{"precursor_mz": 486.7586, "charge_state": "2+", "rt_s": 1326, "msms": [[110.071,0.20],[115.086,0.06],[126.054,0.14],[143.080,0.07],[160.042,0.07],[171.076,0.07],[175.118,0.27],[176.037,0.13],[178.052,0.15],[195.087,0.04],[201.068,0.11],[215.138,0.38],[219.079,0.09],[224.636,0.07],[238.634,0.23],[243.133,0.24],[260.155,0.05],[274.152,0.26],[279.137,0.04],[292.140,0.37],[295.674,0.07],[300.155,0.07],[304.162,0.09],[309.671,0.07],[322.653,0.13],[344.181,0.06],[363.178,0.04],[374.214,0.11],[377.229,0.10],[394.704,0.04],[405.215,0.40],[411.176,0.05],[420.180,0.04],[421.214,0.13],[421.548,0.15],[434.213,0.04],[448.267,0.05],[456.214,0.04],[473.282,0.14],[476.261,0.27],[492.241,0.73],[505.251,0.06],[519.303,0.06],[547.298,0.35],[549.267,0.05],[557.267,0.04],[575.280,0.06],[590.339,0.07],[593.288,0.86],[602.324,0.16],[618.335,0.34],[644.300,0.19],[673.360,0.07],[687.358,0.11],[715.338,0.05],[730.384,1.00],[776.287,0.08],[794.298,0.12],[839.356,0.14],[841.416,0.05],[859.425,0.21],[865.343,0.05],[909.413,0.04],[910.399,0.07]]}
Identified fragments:
175.118	y1 +R
374.214	y3 +AQ
473.282	y4 +V
602.324	y5 +E
673.360	y6 +A
730.384	y7 +G
859.425	y8 +E
243.133	b2 +LE
300.155	b3 +G
841.416	y8-H2O
421.214	y8-H2O^2
215.138	a2
Interpretation: LEGAEVAQR, probability 0.99
Mods: none
Formula: C40H69N13O15
Precursor mass error: -1.0 ppm
Share of listed intensity explained: 28%
Bond coverage: 7 of 8
Measured neutral mass: 971.503 Da

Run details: Species listed for the study: Yarrowia lipolytica and Rhodotorula toruloides. The sample: strain: IFO0880; material: cells; method: label-free data-dependent acquisition, Orbitrap Fusion Lumos. Digestion: trypsin. How were the ions fragmented? By HCD.